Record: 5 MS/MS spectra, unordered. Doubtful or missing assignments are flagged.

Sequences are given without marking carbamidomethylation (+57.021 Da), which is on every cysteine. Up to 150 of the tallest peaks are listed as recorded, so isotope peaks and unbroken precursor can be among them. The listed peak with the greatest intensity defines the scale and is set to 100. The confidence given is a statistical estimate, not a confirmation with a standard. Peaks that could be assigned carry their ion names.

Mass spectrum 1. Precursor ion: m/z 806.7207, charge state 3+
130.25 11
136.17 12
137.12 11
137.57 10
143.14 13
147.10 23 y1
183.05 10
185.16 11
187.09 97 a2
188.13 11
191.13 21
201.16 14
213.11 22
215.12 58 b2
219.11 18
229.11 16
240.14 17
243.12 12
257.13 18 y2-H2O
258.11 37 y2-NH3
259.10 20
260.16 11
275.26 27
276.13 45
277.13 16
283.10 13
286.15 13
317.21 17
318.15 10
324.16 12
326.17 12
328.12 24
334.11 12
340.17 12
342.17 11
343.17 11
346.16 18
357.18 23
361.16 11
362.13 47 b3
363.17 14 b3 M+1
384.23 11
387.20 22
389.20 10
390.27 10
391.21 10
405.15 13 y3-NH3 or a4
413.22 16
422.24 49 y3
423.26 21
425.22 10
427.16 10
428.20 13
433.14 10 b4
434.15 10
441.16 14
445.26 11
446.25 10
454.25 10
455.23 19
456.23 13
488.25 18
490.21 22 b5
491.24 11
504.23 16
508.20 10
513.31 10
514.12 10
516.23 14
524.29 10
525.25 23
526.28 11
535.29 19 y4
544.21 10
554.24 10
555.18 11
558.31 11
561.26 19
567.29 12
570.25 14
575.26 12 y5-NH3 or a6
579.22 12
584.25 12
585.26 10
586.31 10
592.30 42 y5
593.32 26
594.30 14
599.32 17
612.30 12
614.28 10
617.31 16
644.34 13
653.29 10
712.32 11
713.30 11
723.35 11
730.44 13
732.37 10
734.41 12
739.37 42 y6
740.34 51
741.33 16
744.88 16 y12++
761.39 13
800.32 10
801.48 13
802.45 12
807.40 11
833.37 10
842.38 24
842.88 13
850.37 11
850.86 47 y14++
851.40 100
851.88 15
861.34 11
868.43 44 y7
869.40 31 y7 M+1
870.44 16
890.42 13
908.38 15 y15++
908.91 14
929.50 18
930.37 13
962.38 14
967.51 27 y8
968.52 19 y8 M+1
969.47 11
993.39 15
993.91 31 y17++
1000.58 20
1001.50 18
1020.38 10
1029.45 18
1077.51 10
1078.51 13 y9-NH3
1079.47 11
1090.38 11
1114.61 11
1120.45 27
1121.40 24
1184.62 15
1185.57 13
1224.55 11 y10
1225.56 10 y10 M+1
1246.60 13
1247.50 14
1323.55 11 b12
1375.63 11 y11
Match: DVFAGIDPDLEEQVEFGLFQK plus a sodium ion in place of a proton (+21.982 Da), site not determined - 90%
Protein: Photosystem II CP47 reaction center protein (psbB, Q10VU0) | Species: Trichodesmium erythraeum

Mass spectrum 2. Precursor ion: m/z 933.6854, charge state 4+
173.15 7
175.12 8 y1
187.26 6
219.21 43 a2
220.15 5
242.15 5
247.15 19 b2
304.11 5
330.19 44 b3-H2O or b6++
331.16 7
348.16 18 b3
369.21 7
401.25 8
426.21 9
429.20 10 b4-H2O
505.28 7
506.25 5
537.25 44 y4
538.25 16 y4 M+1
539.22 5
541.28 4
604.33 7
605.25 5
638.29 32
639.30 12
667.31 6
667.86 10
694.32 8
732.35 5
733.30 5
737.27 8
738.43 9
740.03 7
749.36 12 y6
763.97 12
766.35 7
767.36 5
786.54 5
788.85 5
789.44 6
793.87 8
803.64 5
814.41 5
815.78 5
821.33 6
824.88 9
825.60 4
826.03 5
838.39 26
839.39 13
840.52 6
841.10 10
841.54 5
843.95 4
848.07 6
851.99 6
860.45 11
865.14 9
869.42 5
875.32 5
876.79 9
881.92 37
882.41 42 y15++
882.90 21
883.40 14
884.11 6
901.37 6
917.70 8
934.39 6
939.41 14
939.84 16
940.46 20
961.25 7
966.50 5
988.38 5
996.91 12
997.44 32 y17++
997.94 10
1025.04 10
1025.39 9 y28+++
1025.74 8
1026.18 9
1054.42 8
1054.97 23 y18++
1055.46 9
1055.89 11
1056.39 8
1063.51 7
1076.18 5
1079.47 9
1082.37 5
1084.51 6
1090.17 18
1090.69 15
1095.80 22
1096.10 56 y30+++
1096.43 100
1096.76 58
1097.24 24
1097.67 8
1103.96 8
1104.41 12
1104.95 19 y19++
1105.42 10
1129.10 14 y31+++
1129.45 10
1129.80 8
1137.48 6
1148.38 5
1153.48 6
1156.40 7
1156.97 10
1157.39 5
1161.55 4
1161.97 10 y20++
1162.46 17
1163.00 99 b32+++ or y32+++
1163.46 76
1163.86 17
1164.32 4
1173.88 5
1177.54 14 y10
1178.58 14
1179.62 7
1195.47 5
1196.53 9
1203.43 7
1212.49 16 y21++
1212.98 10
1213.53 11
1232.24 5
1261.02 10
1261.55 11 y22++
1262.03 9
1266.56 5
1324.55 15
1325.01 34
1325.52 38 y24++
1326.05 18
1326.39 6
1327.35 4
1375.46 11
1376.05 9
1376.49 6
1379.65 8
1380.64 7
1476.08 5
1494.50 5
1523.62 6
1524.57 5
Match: FVTVPDRGPNGAPTDVDDDGEN(+0.98)ERPFALPDYQAR - 60%; alternatively FVTVPDRGPN(+0.98)GAPTDVDDDGENERPFALPDYQAR - 10%; alternatively FVTVPDRGPNGAPTDVDDDGENERPFALPDYQ(+0.98)AR - 5%
The doubt is over which residue is modified.

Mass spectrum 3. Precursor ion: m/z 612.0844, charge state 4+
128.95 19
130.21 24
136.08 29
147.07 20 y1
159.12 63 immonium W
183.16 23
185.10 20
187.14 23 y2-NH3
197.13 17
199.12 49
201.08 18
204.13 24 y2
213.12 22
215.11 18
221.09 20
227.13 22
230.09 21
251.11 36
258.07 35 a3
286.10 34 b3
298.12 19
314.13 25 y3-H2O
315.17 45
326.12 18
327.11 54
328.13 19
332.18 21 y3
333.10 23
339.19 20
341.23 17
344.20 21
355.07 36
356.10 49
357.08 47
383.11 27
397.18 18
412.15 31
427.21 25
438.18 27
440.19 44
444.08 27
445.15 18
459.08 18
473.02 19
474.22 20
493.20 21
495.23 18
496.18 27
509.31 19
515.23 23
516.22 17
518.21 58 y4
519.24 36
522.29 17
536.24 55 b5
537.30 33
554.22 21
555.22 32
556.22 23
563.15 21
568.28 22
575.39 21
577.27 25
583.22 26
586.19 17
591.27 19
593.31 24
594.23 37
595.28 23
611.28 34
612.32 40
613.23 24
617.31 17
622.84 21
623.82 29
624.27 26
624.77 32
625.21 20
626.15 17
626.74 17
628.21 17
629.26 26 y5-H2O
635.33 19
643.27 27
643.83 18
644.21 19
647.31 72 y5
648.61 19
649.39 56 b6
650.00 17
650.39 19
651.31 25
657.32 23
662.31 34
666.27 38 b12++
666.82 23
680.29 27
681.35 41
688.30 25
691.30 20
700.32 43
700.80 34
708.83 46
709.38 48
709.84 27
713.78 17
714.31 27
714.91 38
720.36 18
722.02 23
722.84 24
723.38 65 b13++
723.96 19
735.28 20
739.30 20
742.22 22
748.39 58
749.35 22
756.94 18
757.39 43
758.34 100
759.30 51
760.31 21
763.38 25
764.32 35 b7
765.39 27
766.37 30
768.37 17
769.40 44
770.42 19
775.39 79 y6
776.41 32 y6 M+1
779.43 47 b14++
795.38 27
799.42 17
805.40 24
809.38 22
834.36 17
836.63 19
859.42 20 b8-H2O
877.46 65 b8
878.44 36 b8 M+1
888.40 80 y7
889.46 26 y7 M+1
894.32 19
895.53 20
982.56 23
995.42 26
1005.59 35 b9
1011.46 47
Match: N(+0.98)GIIHLDLKPDNILIQEWQGK - 95%
PTMs: deamidation on N1 | Theoretical neutral mass: 2444.3064 Da | Protein: Serine/threonine protein kinase (Tery_3510, Q10YS4) | Species: Trichodesmium erythraeum

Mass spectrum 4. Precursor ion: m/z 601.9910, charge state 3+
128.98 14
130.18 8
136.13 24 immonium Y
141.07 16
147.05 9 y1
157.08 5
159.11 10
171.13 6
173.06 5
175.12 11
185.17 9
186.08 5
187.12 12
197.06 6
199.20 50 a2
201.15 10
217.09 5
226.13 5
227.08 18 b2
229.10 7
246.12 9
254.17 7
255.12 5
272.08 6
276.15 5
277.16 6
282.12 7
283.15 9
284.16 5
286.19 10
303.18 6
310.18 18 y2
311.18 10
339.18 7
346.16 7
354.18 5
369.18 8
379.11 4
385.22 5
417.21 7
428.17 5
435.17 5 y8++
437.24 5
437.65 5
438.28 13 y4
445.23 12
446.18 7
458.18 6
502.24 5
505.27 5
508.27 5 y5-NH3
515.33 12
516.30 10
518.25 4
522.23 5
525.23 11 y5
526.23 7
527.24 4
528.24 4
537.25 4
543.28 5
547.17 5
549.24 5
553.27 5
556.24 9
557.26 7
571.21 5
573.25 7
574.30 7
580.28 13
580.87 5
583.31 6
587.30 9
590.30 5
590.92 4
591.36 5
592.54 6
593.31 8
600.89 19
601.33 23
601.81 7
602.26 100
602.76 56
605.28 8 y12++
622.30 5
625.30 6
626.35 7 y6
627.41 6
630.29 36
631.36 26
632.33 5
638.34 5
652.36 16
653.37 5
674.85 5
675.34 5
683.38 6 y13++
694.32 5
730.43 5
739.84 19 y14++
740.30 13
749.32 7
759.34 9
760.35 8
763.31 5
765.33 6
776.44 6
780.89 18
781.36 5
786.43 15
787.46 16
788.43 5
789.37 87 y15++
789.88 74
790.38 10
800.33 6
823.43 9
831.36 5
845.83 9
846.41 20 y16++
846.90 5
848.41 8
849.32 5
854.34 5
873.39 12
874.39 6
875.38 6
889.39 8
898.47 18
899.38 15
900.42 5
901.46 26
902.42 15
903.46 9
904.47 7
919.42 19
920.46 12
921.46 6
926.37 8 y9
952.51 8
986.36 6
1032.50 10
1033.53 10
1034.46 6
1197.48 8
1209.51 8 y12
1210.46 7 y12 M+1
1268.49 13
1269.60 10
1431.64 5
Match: LIVIRPADGNETSGAYK - 99%
PTMs: none | Theoretical neutral mass: 1802.9527 Da | Protein: Transketolase (Tery_0450, Q119B5) | Species: Trichodesmium erythraeum | Peptide ends: one end was not made by the enzyme

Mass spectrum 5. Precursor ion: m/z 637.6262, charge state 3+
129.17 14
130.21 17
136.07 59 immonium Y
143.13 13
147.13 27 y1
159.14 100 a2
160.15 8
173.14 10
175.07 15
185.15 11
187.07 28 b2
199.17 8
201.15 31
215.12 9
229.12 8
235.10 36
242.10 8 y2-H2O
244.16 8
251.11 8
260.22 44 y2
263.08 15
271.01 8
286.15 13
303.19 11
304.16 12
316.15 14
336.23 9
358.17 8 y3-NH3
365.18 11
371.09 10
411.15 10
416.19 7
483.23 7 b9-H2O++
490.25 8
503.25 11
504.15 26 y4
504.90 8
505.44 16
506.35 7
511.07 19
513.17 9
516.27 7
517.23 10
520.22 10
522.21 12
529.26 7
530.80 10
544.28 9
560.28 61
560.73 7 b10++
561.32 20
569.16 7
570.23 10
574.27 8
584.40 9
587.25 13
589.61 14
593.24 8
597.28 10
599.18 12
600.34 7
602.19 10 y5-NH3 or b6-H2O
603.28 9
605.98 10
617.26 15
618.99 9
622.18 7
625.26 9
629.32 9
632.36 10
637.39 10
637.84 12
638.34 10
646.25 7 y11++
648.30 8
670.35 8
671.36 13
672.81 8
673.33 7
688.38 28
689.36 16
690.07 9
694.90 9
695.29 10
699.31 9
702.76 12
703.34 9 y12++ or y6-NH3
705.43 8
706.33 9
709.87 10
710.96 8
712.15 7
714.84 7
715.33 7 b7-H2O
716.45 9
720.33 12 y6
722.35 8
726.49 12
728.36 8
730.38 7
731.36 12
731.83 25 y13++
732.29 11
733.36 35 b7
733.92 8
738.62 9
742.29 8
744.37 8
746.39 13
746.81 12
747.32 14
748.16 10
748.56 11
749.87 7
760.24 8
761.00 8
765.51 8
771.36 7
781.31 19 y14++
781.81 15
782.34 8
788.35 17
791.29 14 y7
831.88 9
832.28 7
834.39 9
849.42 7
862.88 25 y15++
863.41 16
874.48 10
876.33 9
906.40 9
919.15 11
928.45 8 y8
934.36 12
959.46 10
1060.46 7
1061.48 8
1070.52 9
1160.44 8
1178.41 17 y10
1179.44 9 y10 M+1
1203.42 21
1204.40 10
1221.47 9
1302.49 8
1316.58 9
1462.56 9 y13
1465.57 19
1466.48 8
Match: SVYVGNLSYDATDEDLK, carrying a sodium ion in place of a proton (+21.982 Da) at an undetermined site - 90%
Protein: RNA-binding region RNP-1 (Tery_1863, Q114F5) | Species: Trichodesmium erythraeum

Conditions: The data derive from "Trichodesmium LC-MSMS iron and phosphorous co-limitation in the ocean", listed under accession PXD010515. The analysed material came from Trichodesmium erythraeum IMS101. Recorded for this sample: strain: IMS101. The enzyme used for digestion was trypsin. Spectra were acquired on Orbitrap Fusion. Fragment tolerance: 0.5 m/z.